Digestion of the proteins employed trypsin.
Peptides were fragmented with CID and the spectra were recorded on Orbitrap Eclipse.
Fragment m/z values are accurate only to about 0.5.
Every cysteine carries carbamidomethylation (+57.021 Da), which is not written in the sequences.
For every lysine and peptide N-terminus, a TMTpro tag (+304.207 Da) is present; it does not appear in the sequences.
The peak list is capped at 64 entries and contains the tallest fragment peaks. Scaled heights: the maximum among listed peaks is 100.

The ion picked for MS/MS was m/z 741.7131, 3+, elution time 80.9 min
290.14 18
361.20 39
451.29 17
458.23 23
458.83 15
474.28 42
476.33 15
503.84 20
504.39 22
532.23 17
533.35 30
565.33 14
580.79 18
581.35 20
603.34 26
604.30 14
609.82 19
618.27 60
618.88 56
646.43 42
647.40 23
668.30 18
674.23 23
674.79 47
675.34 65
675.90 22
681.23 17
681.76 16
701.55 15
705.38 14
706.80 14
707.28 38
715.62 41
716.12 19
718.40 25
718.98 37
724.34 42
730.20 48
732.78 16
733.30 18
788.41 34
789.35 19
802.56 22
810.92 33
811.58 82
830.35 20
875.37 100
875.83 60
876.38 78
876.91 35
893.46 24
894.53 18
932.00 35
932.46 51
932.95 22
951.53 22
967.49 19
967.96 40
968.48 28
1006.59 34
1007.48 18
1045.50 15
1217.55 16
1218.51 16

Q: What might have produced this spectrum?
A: EVLSCIGDGLSNAEIADR (confidence 99%)

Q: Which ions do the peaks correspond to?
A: 290.14 y2; 361.20 y3; 474.28 y4; 603.34 y5; 674.23 y6; 788.41 y7; 1045.50 y10; 580.79 y11(2+); 1217.55 y12; 533.35 b2; 646.43 b3; 893.46 b5; 1006.59 b6; 618.27 b9(2+); 675.34 b10(2+); 718.40 b11(2+); 810.92 b13(2+); 875.83 b14(2+); 932.46 b15(2+); 967.96 b16(2+); 647.40 b3 13C; 1007.48 b6 13C

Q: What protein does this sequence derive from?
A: DNA-binding response regulator, LuxR family (KY5_5495c, A0A291QGD4), residues 163 to 180.

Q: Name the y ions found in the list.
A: y2, y3, y4, y5, y6, y7, y10, y11 and y12.

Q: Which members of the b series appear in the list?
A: b2, b3, b5, b6, b9, b10, b11, b13, b14, b15 and b16.